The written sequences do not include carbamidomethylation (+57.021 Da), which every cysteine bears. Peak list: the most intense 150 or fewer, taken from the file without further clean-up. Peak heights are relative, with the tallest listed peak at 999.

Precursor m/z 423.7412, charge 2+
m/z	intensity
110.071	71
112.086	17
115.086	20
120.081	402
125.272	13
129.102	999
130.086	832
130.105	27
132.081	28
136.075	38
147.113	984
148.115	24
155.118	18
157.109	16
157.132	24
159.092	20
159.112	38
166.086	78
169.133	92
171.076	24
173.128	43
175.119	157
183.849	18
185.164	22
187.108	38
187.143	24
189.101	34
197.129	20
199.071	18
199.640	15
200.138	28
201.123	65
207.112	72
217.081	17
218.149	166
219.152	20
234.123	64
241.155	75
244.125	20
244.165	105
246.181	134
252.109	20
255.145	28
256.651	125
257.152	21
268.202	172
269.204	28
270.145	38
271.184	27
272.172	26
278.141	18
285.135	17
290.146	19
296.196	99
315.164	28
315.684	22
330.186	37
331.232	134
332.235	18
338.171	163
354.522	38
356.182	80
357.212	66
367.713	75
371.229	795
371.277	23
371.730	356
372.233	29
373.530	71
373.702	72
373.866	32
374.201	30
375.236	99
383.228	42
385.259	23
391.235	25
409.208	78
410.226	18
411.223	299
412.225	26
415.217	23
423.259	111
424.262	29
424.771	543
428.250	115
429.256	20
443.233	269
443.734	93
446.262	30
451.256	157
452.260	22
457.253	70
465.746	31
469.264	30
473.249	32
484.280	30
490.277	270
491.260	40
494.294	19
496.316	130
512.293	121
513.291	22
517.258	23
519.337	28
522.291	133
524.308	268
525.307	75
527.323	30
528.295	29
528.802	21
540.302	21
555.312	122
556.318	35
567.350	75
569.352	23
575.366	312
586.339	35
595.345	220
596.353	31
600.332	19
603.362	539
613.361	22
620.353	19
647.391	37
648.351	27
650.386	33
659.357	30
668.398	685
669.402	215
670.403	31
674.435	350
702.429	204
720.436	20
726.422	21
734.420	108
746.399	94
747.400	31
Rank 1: KDLVM[+15.9949]PK [low]
Observed mass: 845.468 Da
Assignments: 147.113 is y1; 244.165 is y2; 490.277 is y4; 603.362 is y5; 244.125 is b2; 357.212 is b3; 129.102 is y1-H2O; 130.086 is y1-NH3; 473.249 is y4-NH3; 130.105 is y1-H2O isotope; 148.115 is y1 isotope

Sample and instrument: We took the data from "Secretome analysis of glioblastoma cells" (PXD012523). The origin of the sample is Homo sapiens. The study asks which proteins glioblastoma cells secrete under hypoxia in a PERK-dependent way. Conditioned serum-free media from LN308 cells were collected after 72 h under hypoxia or normoxia, with or without the PERK inhibitor GSK2606414, and analysed by label-free shotgun proteomics. Conditioned medium filtered and concentrated (10 kDa), ethanol-precipitated, trypsin in-solution digest, SPE desalting; 1 µg peptide on nano-RSLC C18 50 cm, 180 min gradient, Q Exactive Plus, DDA top15 HCD. Conditions of this sample: strain: LN308 glioblastoma cell line; material: conditioned medium (secretome); medium: serum-free DMEM; extract: ethanol-precipitated proteins, tryptic digest. enzyme=trypsin. Fragmentation mode: HCD.